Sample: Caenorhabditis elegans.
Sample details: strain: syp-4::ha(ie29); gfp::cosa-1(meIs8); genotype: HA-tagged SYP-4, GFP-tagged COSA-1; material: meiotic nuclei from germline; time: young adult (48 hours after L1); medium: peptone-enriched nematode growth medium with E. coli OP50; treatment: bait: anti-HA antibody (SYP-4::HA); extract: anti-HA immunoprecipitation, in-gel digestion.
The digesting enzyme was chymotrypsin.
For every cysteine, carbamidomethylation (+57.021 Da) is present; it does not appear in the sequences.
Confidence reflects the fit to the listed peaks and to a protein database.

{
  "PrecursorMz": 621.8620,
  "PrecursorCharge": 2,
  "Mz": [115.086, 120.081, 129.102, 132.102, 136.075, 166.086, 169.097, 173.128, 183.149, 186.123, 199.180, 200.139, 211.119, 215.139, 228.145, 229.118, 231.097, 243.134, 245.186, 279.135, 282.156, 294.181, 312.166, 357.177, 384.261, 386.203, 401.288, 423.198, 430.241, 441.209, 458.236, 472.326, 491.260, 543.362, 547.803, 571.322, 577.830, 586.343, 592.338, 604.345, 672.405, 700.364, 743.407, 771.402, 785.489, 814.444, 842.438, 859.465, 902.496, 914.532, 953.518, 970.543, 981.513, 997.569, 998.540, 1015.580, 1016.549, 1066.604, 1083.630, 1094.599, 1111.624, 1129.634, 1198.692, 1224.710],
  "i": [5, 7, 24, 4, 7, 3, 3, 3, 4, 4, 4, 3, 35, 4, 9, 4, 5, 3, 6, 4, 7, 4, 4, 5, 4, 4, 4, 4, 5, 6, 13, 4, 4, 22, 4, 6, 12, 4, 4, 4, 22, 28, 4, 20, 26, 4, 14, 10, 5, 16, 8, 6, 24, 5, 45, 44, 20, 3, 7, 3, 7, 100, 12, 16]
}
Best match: ARTEIEAARLL
Match confidence: 99%
PTMs: none | Chemical formula: C53H95N17O17 | Calculated mass: 1241.7092 Da | Protein match: Short/branched chain specific acyl-CoA dehydrogenase, mitochondrial (acdh-1, H2KZG6) | Location: 330-340 | Organism: Caenorhabditis elegans | Observed mass: 1241.709 Da
Peak identities: 132.102 -> y1; 211.119 -> b2-NH3; 215.139 -> int. EI-CO; 228.145 -> b2; 231.097 -> int. TE; 243.134 -> int. EI; 245.186 -> y2; 312.166 -> b3-NH3; 384.261 -> y3-NH3; 386.203 -> b7 2+; 401.288 -> y3; 430.241 -> a4; 441.209 -> b4-NH3; 458.236 -> b4; 472.326 -> y4; 491.260 -> b9-NH3 2+; 543.362 -> y5; 547.803 -> b10-NH3 2+; 571.322 -> b5; 577.830 -> y10-NH3 2+; 586.343 -> y10 2+; 672.405 -> y6; 700.364 -> b6; 743.407 -> a7; 771.402 -> b7; 785.489 -> y7; 814.444 -> a8; 842.438 -> b8; 914.532 -> y8; 970.543 -> a9; 981.513 -> b9-NH3; 997.569 -> y9-H2O; 998.540 -> b9; 1015.580 -> y9; 1083.630 -> a10; 1094.599 -> b10-NH3; 1111.624 -> b10